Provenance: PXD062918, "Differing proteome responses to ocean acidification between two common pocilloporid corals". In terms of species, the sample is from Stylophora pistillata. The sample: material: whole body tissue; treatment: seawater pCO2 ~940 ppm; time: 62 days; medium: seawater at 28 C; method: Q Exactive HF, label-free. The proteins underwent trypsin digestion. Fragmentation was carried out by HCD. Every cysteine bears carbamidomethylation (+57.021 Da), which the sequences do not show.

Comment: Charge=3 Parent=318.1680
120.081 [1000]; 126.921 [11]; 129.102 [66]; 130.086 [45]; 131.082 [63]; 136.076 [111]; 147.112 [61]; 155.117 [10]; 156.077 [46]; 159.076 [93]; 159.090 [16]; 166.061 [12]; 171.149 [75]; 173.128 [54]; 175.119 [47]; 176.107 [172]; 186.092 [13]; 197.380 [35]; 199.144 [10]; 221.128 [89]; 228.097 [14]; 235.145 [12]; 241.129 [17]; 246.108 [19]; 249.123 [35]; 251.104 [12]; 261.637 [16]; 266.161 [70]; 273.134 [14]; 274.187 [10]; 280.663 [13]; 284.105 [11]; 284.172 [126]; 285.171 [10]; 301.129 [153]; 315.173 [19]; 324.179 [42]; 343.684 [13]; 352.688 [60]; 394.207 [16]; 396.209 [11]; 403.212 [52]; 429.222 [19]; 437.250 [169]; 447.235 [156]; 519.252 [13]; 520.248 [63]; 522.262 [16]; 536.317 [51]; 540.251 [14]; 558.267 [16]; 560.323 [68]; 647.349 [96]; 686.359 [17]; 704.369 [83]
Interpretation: FTGSIYHK (confidence 0.99)
Calculated monoisotopic mass: 951.4814 Da
Error: +0.8 ppm
Cleavages seen: 7 of 7
Source protein: Voltage-dependent anion-selective channel protein 2 (VDAC2, A0A2B4RHR9)
Position in protein: 207-214
Taxon: Stylophora pistillata
Measured neutral mass: 951.482 Da
Order taken from the database: none
Fragment annotation:
| m/z | ion |
|---|---|
| 120.081 | imm(F) |
| 129.102 | y1-H2O |
| 130.086 | y1-NH3 |
| 131.082 | int. TG-CO |
| 136.076 | imm(Y) |
| 147.112 | y1 |
| 159.076 | int. TG |
| 221.128 | a2 |
| 228.097 | int. TGS-H2O |
| 246.108 | int. TGS |
| 249.123 | b2 |
| 266.161 | y2-H2O |
| 273.134 | int. YH-CO |
| 280.663 | y4^2 |
| 284.172 | y2 |
| 301.129 | int. YH |
| 315.173 | y5-H2O^2 |
| 324.179 | y5^2 |
| 343.684 | y6-H2O^2 |
| 352.688 | y6^2 |
| 394.207 | y7-H2O^2 |
| 403.212 | y7^2 |
| 429.222 | y3-H2O |
| 447.235 | y3 |
| 560.323 | y4 |
| 647.349 | y5 |
| 686.359 | y6-H2O |
| 704.369 | y6 |